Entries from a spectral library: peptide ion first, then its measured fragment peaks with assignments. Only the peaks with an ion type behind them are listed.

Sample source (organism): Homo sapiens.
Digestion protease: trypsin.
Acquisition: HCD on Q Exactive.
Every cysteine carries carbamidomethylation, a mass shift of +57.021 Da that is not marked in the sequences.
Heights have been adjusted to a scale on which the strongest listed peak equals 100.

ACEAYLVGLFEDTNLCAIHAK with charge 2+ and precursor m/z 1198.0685
110.071, 48 [imm H]
120.080, 100 [imm F]
129.102, 11 [y1-H2O]
133.043, 20 [imm C(cam)]
136.075, 50 [imm Y]
181.108, 11 [internal-HA-CO]
201.086, 9 [internal-EA]
204.079, 11 [a2]
207.112, 10 [internal-AY-CO]
209.103, 33 [internal-HA]
216.097, 10 [internal-TN]
218.149, 13 [y2]
232.074, 49 [b2]
235.107, 13 [internal-AY]
251.149, 9 [internal-IH]
270.180, 7 [internal-LVG]
290.079, 23 [internal-CE]
322.186, 9 [internal-AIH]
345.159, 10 [internal-LCA]
348.192, 9 [internal-AYL]
355.207, 48 [y3]
361.116, 66 [b3]
364.151, 11 [internal-EAY]
432.151, 26 [b4]
468.293, 10 [y4]
524.177, 8 [internal-CEAY]
539.330, 11 [y5]
567.219, 10 [a5]
595.214, 16 [b5]
699.360, 16 [y6]
708.299, 17 [b6]
807.369, 14 [b7]
1027.529, 15 [y9]
1142.559, 10 [y10]
1271.601, 13 [y11]
1418.672, 22 [y12]
1419.679, 27 [y12 M+1]
1588.777, 36 [y14]
1687.848, 13 [y15]
Confidence in the match: 99%

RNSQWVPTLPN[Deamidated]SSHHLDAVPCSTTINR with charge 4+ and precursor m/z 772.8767
110.071, 27 [imm H]
159.091, 29 [imm W]
171.112, 8 [internal-AV]
175.118, 9 [y1]
181.096, 26 [internal-PT-H2O]
197.127, 6 [internal-VP]
199.107, 12 [internal-PT]
258.090, 9 [internal-PC]
272.133, 6 [y2-NH3]
336.662, 11 [b5++]
386.197, 25 [b6++]
474.729, 77 [y8++]
485.250, 8 [b8++]
486.239, 33 [b4]
532.783, 22 [b9-H2O++]
541.791, 13 [b9++]
644.327, 17 [a5]
669.649, 26 [y18+++]
672.319, 55 [b5]
691.373, 12 [y6]
714.352, 23 [b19+++]
768.623, 9 [precursor-NH3++++]
768.879, 6 [precursor-NH3++++ M+1]
851.408, 13 [y7]
897.939, 8 [y16++]
898.434, 11 [y16++ M+1]
948.453, 70 [y8]
951.475, 17 [b8-H2O]
969.479, 18 [b8]
994.958, 9 [y18-H2O++]
1003.968, 100 [y18++]
1021.489, 6 [b18++]
1021.994, 10 [b18++ M+1]
1054.571, 9 [a9]
1071.028, 25 [b19++]
1082.578, 23 [b9]
1118.568, 9 [y10]
1159.561, 43 [y21++]
1233.601, 11 [y11]
1346.667, 11 [y12]
1483.717, 7 [y13]
Confidence in the match: 90%